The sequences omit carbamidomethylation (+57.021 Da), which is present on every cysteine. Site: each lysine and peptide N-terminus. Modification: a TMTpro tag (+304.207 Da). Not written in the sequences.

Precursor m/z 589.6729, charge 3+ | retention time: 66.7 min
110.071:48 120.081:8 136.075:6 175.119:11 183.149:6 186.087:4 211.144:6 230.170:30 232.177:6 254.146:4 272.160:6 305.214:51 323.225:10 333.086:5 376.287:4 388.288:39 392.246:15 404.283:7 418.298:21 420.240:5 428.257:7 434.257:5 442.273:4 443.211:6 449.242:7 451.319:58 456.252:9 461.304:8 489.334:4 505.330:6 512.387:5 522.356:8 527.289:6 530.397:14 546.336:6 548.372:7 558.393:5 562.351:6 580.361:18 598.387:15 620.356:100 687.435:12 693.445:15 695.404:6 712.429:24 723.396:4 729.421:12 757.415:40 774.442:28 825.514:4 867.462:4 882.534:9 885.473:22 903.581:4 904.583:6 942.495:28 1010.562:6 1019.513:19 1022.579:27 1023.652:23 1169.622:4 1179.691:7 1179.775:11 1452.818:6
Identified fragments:
110.071  imm H
120.081  imm F
186.087  int(QG)
305.214  tag ion
392.246  b1
451.319  y1
505.330  b2
598.387  y2
620.356  b3
695.404  y3-NH3
712.429  y3
729.421  a4
757.415  b4
825.514  y4
867.462  b5-H2O
882.534  y5
885.473  b5
942.495  b6
1169.622  b8
Top hit: SLDHQGINFK, very high
Backbone bonds with an ion: 9 of 9
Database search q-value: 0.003
From protein: Paired amphipathic helix protein Sin3a (Sin3a, Q60520)
Position in protein: 729-738
Observed mass: 1765.997 Da
Order not fixed by the main ion series: none

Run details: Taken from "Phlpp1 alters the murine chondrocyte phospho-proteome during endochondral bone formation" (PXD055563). Organism: Mus musculus. Proteins were digested with trypsin. Data acquired on Orbitrap Fusion Lumos.